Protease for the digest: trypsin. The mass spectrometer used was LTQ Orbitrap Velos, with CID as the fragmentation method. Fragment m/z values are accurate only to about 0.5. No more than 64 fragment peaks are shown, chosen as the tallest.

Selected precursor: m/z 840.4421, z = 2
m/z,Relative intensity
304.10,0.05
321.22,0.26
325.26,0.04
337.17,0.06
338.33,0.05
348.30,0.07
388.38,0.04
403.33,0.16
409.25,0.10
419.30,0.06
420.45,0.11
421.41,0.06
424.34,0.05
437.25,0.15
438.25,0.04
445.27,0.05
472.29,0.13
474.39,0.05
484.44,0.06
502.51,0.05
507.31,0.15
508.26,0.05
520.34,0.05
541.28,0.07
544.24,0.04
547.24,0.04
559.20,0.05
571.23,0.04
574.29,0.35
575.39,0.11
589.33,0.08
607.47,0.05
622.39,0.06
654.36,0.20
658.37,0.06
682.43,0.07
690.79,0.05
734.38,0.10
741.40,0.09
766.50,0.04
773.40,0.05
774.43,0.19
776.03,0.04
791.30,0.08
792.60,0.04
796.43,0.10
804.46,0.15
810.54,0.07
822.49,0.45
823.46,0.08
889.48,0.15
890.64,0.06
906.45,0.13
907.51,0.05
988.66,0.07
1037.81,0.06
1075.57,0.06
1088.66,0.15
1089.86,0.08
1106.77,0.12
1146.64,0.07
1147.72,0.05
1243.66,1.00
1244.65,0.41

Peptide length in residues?
It has 17 residues.

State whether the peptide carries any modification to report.
Nope.

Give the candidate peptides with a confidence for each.
VLSHPASVDSIPSSAGR (prob. 99%)

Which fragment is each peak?
a4+ at 409.25, b4-H2O+ at 419.30, b4+ at 437.25, b4+ 13C at 438.25, y6+ at 574.29, y6+ 13C at 575.39, y13++ at 622.39, y15++ at 734.38, b8-H2O+ at 773.40, y8+ at 774.43, y9+ at 889.48, y9+ 13C at 890.64, b9+ at 906.45, b9+ 13C at 907.51, y10+ at 988.66, y11+ at 1075.57, b11-H2O+ at 1088.66, b11-H2O+ 13C at 1089.86, y12+ at 1146.64, y12+ 13C at 1147.72, y13+ at 1243.66, y13+ 13C at 1244.65